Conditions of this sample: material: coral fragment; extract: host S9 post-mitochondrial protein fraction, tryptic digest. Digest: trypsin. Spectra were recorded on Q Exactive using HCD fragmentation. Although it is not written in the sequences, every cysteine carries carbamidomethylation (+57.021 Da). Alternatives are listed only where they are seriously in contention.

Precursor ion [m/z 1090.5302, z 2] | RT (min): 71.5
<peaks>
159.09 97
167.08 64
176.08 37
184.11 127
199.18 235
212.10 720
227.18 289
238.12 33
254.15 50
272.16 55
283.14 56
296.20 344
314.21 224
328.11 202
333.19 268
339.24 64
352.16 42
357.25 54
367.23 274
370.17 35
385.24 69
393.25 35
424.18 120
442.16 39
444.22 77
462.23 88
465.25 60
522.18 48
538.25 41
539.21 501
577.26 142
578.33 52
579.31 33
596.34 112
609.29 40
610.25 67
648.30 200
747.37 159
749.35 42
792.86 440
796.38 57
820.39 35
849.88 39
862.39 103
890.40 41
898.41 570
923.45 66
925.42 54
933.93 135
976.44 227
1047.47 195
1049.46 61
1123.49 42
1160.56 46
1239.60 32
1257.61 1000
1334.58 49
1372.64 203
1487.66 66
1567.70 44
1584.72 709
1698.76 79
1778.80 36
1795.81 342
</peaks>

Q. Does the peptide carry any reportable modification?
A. No modifications to list.

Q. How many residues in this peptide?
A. It has 20 residues.

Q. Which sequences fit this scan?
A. LLSAPNPDDPLANDVADEWK [0.99]

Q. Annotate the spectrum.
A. y11 at 1257.61 | int PN at 212.10 | y14 at 1584.72 | y16^2 at 898.41 | int PNPDD at 539.21 | y14^2 at 792.86 | b3-H2O at 296.20 | y16 at 1795.81 | b2 at 227.18 | b4-H2O at 367.23 | y2 at 333.19 | a2 at 199.18 | y8 at 976.44 | b3 at 314.21 | y12 at 1372.64 | int PDD at 328.11 | y5 at 648.30 | y9 at 1047.47 | y6 at 747.37 | y4 at 577.26 | y17^2 at 933.93 | int PN-CO at 184.11 | int PNPD at 424.18 | b6 at 596.34 | y7 at 862.39 | imm(W) at 159.09 | y3 at 462.23 | y15 at 1698.76 | y3-H2O at 444.22 | b4 at 385.24 | b9 at 923.45 | y13 at 1487.66 | int APN at 283.14 | int LSA at 272.16 | a4 at 357.25 | b6-H2O at 578.33 | int LSA-H2O at 254.15 | y10 at 1160.56 | y14-NH3 at 1567.70 | int PDDPL at 538.25 | int PDDPLA at 609.29 | y15^2 at 849.88 | int NPDD at 442.16 | y16-NH3 at 1778.80 | int SAPN at 370.17 | b6-NH3 at 579.31 | y11-H2O at 1239.60

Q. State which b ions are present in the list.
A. b2, b3, b4, b6 and b9.

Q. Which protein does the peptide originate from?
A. UBC core domain-containing protein (PLOB_00006810, A0ABN8QHH7), residues 112 to 131.